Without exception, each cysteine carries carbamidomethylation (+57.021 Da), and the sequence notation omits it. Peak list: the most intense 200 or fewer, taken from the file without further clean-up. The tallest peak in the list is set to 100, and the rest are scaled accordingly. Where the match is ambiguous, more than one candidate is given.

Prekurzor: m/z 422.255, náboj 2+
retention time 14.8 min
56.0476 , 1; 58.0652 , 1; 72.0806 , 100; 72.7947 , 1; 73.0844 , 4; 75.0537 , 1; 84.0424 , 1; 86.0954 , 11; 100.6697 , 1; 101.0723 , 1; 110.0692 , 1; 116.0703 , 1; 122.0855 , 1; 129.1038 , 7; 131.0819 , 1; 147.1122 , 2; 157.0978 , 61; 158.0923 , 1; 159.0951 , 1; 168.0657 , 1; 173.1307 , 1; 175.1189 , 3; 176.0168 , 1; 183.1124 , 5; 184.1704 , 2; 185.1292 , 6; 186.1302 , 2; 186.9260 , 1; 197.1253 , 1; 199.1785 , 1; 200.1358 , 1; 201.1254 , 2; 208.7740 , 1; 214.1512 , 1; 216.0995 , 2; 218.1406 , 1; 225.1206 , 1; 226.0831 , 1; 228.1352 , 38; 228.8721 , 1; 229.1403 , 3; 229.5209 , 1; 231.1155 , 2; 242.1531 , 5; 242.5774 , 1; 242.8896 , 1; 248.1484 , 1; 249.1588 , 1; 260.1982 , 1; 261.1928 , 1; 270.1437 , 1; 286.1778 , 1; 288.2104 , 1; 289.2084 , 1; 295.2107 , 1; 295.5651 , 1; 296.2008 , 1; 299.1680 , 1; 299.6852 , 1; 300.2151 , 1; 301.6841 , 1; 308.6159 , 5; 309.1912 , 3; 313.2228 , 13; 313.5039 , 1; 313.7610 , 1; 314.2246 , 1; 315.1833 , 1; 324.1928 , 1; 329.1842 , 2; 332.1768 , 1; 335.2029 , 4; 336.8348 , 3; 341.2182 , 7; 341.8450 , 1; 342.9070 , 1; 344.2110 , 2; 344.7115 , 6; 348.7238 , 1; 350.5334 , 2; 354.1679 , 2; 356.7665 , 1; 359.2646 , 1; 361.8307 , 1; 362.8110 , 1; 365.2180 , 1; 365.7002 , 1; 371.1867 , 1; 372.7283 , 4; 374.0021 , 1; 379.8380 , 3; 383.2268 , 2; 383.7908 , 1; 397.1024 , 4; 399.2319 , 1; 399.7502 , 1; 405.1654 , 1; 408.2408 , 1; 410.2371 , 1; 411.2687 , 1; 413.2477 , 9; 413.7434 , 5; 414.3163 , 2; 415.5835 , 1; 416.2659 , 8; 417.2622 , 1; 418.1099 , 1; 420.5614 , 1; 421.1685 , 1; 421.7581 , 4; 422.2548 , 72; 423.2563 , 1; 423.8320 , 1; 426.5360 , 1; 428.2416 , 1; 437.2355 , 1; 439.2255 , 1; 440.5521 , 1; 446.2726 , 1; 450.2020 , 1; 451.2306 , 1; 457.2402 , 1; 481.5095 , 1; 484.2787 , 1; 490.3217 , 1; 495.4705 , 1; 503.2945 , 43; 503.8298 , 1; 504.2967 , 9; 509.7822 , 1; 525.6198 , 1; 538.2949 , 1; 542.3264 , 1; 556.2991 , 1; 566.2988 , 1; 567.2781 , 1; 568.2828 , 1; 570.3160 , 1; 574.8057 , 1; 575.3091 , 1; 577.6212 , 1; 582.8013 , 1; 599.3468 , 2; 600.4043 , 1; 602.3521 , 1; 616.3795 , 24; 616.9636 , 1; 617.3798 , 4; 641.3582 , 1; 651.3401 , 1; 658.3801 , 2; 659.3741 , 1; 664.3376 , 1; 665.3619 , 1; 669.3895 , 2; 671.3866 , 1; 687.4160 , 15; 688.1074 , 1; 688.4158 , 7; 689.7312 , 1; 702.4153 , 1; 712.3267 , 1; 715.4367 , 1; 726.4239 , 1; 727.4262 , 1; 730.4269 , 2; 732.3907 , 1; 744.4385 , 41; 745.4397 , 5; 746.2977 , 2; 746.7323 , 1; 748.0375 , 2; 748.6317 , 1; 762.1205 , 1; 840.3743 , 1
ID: VGALSQLR (very high, 99%)
Elemental formula: C36H66N12O11; Calculated monoisotopic mass: 842.4974 Da; Matched intensity: 81%; Bonds covered: 6 of 7; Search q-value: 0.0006; Precursor neutral mass: 842.495 Da; Order not fixed by the main ion series: Q6-L7
Annotated peaks:
- 72.08: immonium V
- 422.25: precursor^2+
- 157.10: b2
- 503.29: y4
- 744.44: y7
- 228.14: b3
- 616.38: y5
- 687.42: y6
- 313.22: a4
- 86.10: immonium L/I
- 504.30: y4 isotope
- 413.25: precursor-H2O^2+
- 416.27: y3
- 129.10: a2
- 341.22: b4
- 688.42: y6 isotope
- 185.13: int. AL
- 183.11: int. LS-H2O
- 413.74: precursor-NH3^2+
- 745.44: y7 isotope
- 372.73: y7^2+
- 617.38: y5 isotope
- 335.20: y6-H2O^2+
- 73.08: immonium V isotope
- 229.14: b3 isotope
- 175.12: y1
- 201.13: int. LS
- 344.21: y6^2+
- 669.39: b7
- 216.10: int. SQ
- 329.18: int. LSQ
- 186.13: int. AL isotope
- 599.35: y5-NH3
- 158.09: y1-NH3
- 399.23: y3-NH3
- 314.22: a4 isotope
- 299.69: y5-H2O^2+
- 410.24: b5-H2O
- 101.07: immonium Q
- 173.13: int. LS-CO
- 726.42: y7-H2O
- 538.29: b6-H2O
- 159.10: y1-NH3 isotope

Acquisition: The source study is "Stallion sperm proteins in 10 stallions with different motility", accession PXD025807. Species: Equus caballus. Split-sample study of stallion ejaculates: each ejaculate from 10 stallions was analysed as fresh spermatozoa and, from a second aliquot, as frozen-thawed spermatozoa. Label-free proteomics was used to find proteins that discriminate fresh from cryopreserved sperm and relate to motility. The proteins underwent trypsin digestion. Fragmentation used: CID.